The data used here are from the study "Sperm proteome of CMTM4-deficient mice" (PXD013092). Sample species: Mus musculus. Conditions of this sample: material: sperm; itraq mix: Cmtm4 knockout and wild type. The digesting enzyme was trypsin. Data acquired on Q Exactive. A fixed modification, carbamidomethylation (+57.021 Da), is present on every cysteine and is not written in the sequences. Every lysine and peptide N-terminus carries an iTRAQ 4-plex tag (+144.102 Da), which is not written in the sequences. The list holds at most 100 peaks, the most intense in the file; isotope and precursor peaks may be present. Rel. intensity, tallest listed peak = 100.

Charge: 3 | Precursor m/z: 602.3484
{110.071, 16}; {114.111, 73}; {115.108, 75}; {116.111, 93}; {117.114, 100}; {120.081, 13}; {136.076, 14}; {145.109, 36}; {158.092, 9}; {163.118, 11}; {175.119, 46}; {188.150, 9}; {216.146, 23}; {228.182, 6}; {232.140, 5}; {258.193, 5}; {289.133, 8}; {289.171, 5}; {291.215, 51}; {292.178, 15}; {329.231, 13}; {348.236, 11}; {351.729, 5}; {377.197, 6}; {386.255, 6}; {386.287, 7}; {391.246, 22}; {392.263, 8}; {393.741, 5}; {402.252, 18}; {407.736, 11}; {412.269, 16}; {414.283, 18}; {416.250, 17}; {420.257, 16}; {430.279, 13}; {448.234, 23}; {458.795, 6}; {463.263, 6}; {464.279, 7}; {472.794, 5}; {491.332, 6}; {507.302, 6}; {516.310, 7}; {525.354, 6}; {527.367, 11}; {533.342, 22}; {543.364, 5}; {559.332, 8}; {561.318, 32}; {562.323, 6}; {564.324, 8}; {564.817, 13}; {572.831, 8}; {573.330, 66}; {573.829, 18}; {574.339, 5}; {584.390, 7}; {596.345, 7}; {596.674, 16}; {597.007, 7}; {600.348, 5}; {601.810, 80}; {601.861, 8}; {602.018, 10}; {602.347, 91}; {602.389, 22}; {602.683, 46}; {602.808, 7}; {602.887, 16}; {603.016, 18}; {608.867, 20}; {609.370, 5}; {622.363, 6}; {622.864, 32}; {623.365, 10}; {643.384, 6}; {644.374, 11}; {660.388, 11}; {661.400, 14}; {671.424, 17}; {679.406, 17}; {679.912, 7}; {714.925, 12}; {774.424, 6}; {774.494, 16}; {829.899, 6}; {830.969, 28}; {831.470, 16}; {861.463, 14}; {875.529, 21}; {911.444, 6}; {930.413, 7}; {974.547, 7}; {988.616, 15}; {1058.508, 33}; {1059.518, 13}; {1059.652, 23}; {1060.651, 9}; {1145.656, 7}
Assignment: KREELSNVLAAMR (99%)
Chemical formula: C71[13C]6H137N23[15N]2O22S
Theoretical neutral mass: 1804.0233 Da
Error: +0.1 ppm
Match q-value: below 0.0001
From protein: Large ribosomal subunit protein eL36 (Rpl36, P47964)
Location: 86-98
Organism: Mus musculus
Precursor neutral mass: 1804.023 Da
Marked peaks: 114.111 -> tag reporter, 115.108 -> tag reporter, 116.111 -> tag reporter, 117.114 -> tag reporter, 145.109 -> whole tag, 158.092 -> y1-NH3+, 175.119 -> y1+, 289.133 -> y2-NH3+, 351.729 -> b3++, 377.197 -> y3+, 407.736 -> b4-NH3++, 416.250 -> b4++, 448.234 -> y4+, 464.279 -> b5-NH3++, 472.794 -> b5++, 507.302 -> b6-H2O++, 516.310 -> b6++, 561.318 -> y5+, 562.323 -> y5+ isotope, 564.324 -> b7-H2O++, 564.817 -> b7-NH3++, 573.330 -> b7++, 573.829 -> b7++ isotope, 596.345 -> parent-H2O+++, 596.674 -> parent-NH3+++, 597.007 -> parent-NH3+++ isotope, 602.347 -> parent+++, 602.683 -> parent+++ isotope, 603.016 -> parent+++ 2nd isotope, 622.864 -> b8++, 623.365 -> b8++ isotope, 660.388 -> y6+, 679.406 -> b9++, 679.912 -> b9++ isotope, 714.925 -> b10++, 774.424 -> y7+, 861.463 -> y8+, 974.547 -> y9+, 1145.656 -> b7+